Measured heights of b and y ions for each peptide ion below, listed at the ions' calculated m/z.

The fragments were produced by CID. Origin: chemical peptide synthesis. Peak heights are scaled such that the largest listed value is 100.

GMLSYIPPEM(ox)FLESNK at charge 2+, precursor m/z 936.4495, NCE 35
302.153 = 1 = b3
348.188 = 1 = y3
389.185 = 1 = b4
477.230 = 1 = y4
507.234 = 1 = y8^2
552.249 = 5 = b5
590.314 = 1 = y5
604.287 = 3 = y10^2
660.829 = 1 = y11^2
665.333 = 16 = b6
737.383 = 1 = y6
742.361 = 1 = y12^2
762.385 = 1 = b7
785.877 = 1 = y13^2
842.419 = 1 = y14^2
859.438 = 1 = b8
884.418 = 1 = y7
907.939 = 5 = y15^2
988.481 = 1 = b9
1013.461 = 1 = y8
1110.514 = 2 = y9
1135.516 = 1 = b10
1207.566 = 100 = y10
1282.585 = 1 = b11
1320.650 = 7 = y11
1395.669 = 1 = b12
1483.714 = 1 = y12
1524.711 = 2 = b13
1570.746 = 1 = y13
1611.743 = 1 = b14
1725.786 = 1 = b15

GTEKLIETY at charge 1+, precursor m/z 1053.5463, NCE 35
412.171 = 1 = y3
416.214 = 8 = b4
525.255 = 1 = y4
529.298 = 45 = b5
638.340 = 2 = y5
642.382 = 87 = b6
766.435 = 15 = y6
771.425 = 83 = b7
872.472 = 100 = b8
895.477 = 6 = y7
996.525 = 1 = y8

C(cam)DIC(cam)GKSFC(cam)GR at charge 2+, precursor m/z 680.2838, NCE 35
232.140 = 3 = y2
276.065 = 17 = b2
313.639 = 1 = y5^2
377.687 = 1 = y6^2
389.149 = 22 = b3
392.171 = 9 = y3
406.198 = 8 = y7^2
411.168 = 1 = b7^2
484.702 = 1 = b8^2
486.213 = 25 = y8^2
539.240 = 18 = y4
542.755 = 100 = y9^2
549.180 = 11 = b4
593.228 = 3 = b10^2
600.268 = 18 = y10^2
606.201 = 10 = b5
626.271 = 97 = y5
734.296 = 5 = b6
754.366 = 12 = y6
811.388 = 63 = y7
821.328 = 5 = b7
968.396 = 5 = b8
971.419 = 50 = y8
1084.503 = 10 = y9
1128.427 = 3 = b9
1185.449 = 5 = b10
1199.530 = 1 = y10

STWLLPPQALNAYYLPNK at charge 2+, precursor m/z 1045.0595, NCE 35
358.208 = 4 = y3
375.166 = 2 = b3
471.293 = 3 = y4
488.250 = 7 = b4
548.295 = 1 = y9^2
601.334 = 17 = b5
634.356 = 2 = y5
647.843 = 1 = y11^2
696.370 = 1 = y12^2
698.387 = 1 = b6
795.440 = 1 = b7
797.419 = 2 = y6
801.438 = 4 = y14^2
868.456 = 1 = y7
923.499 = 1 = b8
982.499 = 2 = y8
994.536 = 2 = b9
1001.543 = 1 = y17^2
1095.583 = 2 = y9
1107.620 = 2 = b10
1166.620 = 2 = y10
1221.663 = 1 = b11
1292.700 = 1 = b12
1294.679 = 1 = y11
1391.732 = 3 = y12
1455.763 = 2 = b13
1488.785 = 100 = y13
1601.869 = 5 = y14
1618.826 = 2 = b14
1714.953 = 1 = y15
1731.911 = 6 = b15
1828.963 = 1 = b16
1901.032 = 1 = y16
1943.006 = 1 = b17

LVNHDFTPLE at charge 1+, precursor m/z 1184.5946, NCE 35
358.197 = 1 = y3
459.245 = 1 = y4
464.262 = 4 = b4
579.289 = 19 = b5
606.313 = 1 = y5
721.340 = 1 = y6
726.357 = 28 = b6
827.405 = 100 = b7
858.399 = 9 = y7
924.457 = 3 = b8
972.442 = 11 = y8
1037.542 = 43 = b9
1071.510 = 1 = y9

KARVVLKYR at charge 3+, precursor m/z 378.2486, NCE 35
175.119 = 18 = y1
178.624 = 1 = b3^2
200.139 = 2 = b2
228.158 = 4 = b4^2
233.642 = 8 = y3^2
277.692 = 11 = b5^2
290.184 = 21 = y4^2
334.234 = 20 = b6^2
338.182 = 51 = y2
356.240 = 15 = b3
389.253 = 11 = y6^2
398.282 = 10 = b7^2
455.309 = 6 = b4
466.277 = 60 = y3
467.303 = 29 = y7^2
479.813 = 10 = b8^2
502.822 = 100 = y8^2
554.377 = 9 = b5
579.361 = 30 = y4
667.461 = 8 = b6
678.430 = 1 = y5
777.498 = 1 = y6
795.556 = 1 = b7

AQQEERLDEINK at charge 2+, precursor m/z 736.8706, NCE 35
200.103 = 1 = b2
261.156 = 21 = y2
328.162 = 2 = b3
371.678 = 1 = b6^2
374.240 = 16 = y3
428.220 = 1 = b7^2
444.251 = 1 = y7^2
457.204 = 3 = b4
503.282 = 44 = y4
508.772 = 1 = y8^2
550.254 = 10 = b9^2
573.293 = 1 = y9^2
586.247 = 3 = b5
606.796 = 2 = b10^2
618.309 = 10 = y5
637.323 = 15 = y10^2
663.818 = 2 = b11^2
701.352 = 5 = y11^2
731.393 = 1 = y6
742.348 = 4 = b6
855.432 = 10 = b7
887.495 = 16 = y7
970.459 = 100 = b8
1016.537 = 15 = y8
1099.501 = 68 = b9
1145.580 = 9 = y9
1212.585 = 80 = b10
1273.638 = 11 = y10
1326.628 = 31 = b11
1401.697 = 1 = y11